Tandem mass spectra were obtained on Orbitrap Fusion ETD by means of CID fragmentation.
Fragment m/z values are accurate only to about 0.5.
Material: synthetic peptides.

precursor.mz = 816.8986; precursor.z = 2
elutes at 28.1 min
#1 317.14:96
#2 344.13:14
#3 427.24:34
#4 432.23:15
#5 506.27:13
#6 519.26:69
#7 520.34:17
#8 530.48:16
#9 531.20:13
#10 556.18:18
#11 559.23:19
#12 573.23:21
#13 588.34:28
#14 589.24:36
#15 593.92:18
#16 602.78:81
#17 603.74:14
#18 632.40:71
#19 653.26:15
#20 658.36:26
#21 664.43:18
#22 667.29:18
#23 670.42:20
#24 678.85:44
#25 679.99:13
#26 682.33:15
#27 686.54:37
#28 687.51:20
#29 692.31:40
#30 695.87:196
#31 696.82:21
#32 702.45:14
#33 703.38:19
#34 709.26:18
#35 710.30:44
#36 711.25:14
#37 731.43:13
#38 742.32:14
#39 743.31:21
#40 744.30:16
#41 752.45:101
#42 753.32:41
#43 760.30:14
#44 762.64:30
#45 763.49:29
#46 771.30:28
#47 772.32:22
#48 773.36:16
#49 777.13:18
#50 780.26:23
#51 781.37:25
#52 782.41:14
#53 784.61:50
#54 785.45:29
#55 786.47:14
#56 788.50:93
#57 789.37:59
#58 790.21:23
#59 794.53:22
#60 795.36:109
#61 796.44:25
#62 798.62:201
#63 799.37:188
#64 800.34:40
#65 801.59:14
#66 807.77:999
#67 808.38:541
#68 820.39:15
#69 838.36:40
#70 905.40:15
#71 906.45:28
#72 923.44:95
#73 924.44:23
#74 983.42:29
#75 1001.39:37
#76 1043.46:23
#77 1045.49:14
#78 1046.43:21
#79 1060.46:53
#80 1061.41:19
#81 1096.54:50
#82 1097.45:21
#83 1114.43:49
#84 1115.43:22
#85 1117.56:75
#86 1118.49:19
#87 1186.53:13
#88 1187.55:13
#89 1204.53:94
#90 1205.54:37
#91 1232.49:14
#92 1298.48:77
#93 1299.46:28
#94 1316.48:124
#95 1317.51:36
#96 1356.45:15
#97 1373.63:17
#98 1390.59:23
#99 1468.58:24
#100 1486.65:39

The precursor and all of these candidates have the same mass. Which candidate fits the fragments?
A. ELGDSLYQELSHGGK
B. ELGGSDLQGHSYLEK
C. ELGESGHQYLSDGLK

C - ELGESGHQYLSDGLK. The number of matched b and y ions is 8 for A, 9 for B and 27 for C.

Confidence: very strong
Fragment matches: [(807.77, "p-H2O 2+"), (695.87, "y_13 2+"), (1316.48, "b_12"), (795.36, "y_7"), (752.45, "y_14 2+"), (317.14, "y_3"), (923.44, "y_8"), (1204.53, "y_11"), (602.78, "y_11 2+"), (1298.48, "b_12-H2O"), (1117.56, "y_10"), (632.40, "y_6"), (519.26, "y_5"), (1060.46, "y_9"), (1096.54, "b_10-H2O"), (1114.43, "b_10"), (710.30, "b_7"), (838.36, "b_8"), (692.31, "b_7-H2O"), (1205.54, "y_11 isotope"), (1001.39, "b_9"), (1317.51, "b_12 isotope"), (983.42, "b_9-H2O"), (906.45, "y_8-NH3"), (796.44, "y_7 isotope"), (1468.58, "b_14-H2O"), (1043.46, "y_9-NH3"), (924.44, "y_8 isotope"), (1390.59, "y_13"), (1115.43, "b_10 isotope"), (573.23, "b_6"), (1061.41, "y_9 isotope"), (1118.49, "y_10 isotope"), (520.34, "y_5 isotope"), (432.23, "y_4"), (711.25, "b_7 isotope")]